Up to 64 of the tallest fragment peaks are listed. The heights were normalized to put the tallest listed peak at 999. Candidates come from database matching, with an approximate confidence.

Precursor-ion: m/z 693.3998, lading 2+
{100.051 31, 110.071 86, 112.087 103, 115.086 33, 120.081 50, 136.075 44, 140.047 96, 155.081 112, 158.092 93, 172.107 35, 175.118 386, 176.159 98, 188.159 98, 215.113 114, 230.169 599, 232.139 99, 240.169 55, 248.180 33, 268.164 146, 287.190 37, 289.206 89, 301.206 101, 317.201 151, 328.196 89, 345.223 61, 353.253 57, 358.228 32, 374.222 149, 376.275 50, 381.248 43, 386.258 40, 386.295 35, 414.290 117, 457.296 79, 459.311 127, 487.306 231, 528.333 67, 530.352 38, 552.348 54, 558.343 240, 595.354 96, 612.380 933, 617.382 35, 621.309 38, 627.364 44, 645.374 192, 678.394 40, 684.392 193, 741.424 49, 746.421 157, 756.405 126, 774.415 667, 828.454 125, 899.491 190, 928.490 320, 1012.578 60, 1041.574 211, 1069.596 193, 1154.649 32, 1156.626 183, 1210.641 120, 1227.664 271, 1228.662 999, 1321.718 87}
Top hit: [TMT6plex]-SGLASEPGLIGR - secure
Molecular formula: C57[13C]4H105N16[15N]O19; Error: -1.9 ppm; Share of listed intensity explained: 68%; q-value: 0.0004; Order not fixed by the main ion series: P7-G8
Peak annotations: 612.380 [y_6], 774.415 [b_6], 230.169 [whole tag], 175.118 [y_1], 928.490 [b_8], 558.343 [b_4], 487.306 [b_3], 1041.574 [b_9], 1069.596 [y_11], 684.392 [prec-H2O 2+], 645.374 [b_5], 899.491 [y_9], 746.421 [a_6], 317.201 [b_1], 374.222 [b_2], 268.164 [int. PGL], 459.311 [a_3], 756.405 [b_6-H2O], 828.454 [y_8], 215.113 [y_2-NH3], 155.081 [int. PG], 112.087 [imm R-NH3], 232.139 [y_2], 595.354 [y_6-NH3], 158.092 [y_1-NH3], 328.196 [y_3-NH3], 289.206 [a_1], 345.223 [y_3], 1012.578 [y_10], 741.424 [y_7], 627.364 [b_5-H2O], 381.248 [int. PGLI], 530.352 [a_4], 617.382 [a_5], 1154.649 [b_10]

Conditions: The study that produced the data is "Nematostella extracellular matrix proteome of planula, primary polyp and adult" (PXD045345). Sample organism: Nematostella vectensis. Sample conditions: material: decellularized mesoglea (extracellular matrix). The peptides result from digestion with trypsin. For these measurements the instrument was Q Exactive.